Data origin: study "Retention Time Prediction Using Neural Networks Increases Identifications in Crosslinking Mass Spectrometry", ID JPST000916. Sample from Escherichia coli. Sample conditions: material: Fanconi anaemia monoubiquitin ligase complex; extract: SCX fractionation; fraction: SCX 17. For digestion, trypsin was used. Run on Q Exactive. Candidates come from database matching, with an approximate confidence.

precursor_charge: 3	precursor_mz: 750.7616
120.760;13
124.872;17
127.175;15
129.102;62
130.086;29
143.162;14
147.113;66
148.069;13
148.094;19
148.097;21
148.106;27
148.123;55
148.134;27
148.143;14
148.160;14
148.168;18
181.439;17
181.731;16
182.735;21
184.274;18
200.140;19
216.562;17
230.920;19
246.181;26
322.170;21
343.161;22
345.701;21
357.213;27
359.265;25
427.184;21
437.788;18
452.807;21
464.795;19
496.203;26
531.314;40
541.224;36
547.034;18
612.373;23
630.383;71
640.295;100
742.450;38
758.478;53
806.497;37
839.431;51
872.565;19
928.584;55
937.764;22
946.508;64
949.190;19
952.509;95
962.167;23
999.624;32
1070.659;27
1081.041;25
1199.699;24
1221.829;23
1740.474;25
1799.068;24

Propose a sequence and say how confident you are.
[-17.0265]-QSLDNVKAIVEAAGLKVGDIVK, probability 0.99

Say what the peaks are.
640.295 b6, 952.509 b9, 630.383 y6, 147.113 y1, 946.508 b19++, 129.102 y1-H2O, 928.584 y9, 758.478 y7, 839.431 b8, 531.314 y5, 541.224 b5, 999.624 y10, 130.086 y1-NH3, 1070.659 y11, 246.181 y2, 359.265 y3, 1199.699 y12, 612.373 y6-H2O, 343.161 int. LDN, 427.184 b4, 464.795 y9++, 200.140 int. KA

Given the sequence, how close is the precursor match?
The expected m/z is 750.7616, making the error -0.1 ppm.

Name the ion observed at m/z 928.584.
The peak at m/z 928.584 is y9: the last 9 residues (GLKVGDIVK), charge 1+.

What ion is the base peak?
The annotation at m/z 640.295 is b6, which stands for the first 6 residues (QSLDNV), charge 1+.